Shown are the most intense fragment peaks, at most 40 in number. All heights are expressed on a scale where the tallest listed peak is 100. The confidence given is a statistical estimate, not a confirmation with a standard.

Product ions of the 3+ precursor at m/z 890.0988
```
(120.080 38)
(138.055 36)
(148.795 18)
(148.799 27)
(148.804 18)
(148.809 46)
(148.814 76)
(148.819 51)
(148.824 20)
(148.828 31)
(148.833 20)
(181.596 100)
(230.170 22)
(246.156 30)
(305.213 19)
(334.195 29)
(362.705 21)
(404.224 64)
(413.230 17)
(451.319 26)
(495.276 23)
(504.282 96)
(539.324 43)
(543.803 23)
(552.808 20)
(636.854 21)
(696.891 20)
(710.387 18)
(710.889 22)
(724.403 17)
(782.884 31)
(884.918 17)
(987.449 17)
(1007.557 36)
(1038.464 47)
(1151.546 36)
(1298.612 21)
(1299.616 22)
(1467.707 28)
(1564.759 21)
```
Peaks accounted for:
| m/z | ion |
|---|---|
| 246.16 | y2 +AR |
| 1038.46 | y9 |
| 1151.55 | y10 +I |
| 1298.61 | y11 +F |
| 539.32 | b2 +[+304.2071]-PH |
| 334.20 | b3^2 +Q |
| 724.40 | b4 +G |
| 362.71 | b4^2 |
| 413.23 | b5^2 +T |
| 404.22 | b5-H2O^2 |
| 1007.56 | b7-H3PO4 |
| 504.28 | b7-H3PO4^2 |
| 552.81 | b8-H3PO4^2 |
| 636.85 | b10-H3PO4^2 |
| 710.39 | b11-H3PO4^2 |
| 120.08 | immonium F |
| 305.21 | intact tag |
| 710.89 | b11-H3PO4^2 13C |
| 1299.62 | y11 13C |
Putative peptide: [+304.2071]-PHQGTVT[+79.9663]PPAFIFTC[+57.0215]TGPEAR
Confidence in the match: very likely, 85%
Could also be: [+304.2071]-PHQGT[+79.9663]VTPPAFIFTC[+57.0215]TGPEAR (long shot, 15%)
Modified residues: a TMTpro tag on the N-terminus, phosphorylation on T7 and carbamidomethylation on C15
Formula: C110[13C]7H180N29[15N]2O36PS
Error: -3.6 ppm
Explained intensity: 48%
Source protein: La ribonucleoprotein 4B (Larp4b, A0ABJ3HP94)
Taxon: Mus musculus
Residues the ladder does not order: P1-H2, V6-A10, F13-E19, A20-R21

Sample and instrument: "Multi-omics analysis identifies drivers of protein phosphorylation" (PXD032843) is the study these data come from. Taxon: Mus musculus. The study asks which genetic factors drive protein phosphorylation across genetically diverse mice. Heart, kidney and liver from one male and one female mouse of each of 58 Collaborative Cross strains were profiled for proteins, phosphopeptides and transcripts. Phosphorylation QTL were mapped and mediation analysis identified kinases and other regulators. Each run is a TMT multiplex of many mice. Conditions of this sample: strain: Collaborative Cross strains (mixed in multiplex); material: heart; treatment: fasted 6 hours; extract: Fe-NTA phosphopeptide enrichment; multiplexed samples: male and female mice of 58 Collaborative Cross strains plus pooled reference. For digestion, trypsin was used. Ions fragmented via HCD.